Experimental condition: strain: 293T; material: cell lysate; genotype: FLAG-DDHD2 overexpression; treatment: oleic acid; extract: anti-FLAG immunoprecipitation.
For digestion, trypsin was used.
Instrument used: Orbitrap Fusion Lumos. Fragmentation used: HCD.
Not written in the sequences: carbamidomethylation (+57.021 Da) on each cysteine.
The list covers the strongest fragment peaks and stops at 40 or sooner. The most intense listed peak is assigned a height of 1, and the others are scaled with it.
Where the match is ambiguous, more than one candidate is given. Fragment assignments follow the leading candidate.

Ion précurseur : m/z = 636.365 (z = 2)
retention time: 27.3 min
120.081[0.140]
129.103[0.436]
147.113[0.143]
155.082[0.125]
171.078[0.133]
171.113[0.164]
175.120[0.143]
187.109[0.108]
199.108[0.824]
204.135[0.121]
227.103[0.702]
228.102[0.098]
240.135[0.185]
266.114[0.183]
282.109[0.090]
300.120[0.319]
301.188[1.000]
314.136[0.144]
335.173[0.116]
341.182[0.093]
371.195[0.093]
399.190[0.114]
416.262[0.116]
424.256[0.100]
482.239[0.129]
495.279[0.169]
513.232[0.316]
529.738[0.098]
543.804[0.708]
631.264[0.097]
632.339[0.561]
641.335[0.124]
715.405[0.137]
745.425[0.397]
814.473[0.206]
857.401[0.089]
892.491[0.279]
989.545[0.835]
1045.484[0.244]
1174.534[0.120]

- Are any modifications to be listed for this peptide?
  No, none.

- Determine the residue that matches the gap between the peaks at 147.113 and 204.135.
  With a residue mass of 57.021, glycine (G) matches the gap of 57.022.

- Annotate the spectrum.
  147.113 → y1 +K
204.135 → y2 +G
301.188 → y3 +P
715.405 → y7
814.473 → y8 +V
171.113 → b2 +LG
129.103 → y1-18
187.109 → y2-17
240.135 → b3-18
341.182 → b4-18

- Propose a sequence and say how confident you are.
  LGSTVVDLSVPGK
Confidence in the match: 99%
Another precursor seems to contribute: EGPPFISEAAVR (2+, m/z 636.84): y1 175.120, y4 416.262, y6 632.339, b6 641.335, y7 745.425, y8 892.491, y9 989.545